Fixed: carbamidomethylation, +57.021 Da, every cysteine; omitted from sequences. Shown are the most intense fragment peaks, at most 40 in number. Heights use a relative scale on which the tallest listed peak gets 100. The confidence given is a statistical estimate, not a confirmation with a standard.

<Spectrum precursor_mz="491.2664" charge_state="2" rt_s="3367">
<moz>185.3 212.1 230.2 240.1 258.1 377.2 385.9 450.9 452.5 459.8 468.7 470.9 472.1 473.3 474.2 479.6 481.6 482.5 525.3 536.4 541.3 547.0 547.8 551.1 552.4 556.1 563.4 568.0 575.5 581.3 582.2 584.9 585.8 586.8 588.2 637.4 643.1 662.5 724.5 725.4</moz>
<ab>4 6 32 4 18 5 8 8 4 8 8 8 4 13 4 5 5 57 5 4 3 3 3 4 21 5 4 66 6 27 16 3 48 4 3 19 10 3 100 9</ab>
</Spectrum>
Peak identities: no assignments
Best candidate: unassigned
Measured neutral mass: 980.518 Da

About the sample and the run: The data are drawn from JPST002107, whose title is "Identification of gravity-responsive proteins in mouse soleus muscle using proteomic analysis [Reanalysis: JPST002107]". Species of origin: Mus musculus. The proteins underwent trypsin digestion. Instrument: LTQ Orbitrap Elite (fragmentation by CID). Fragment m/z values are accurate only to about 0.5.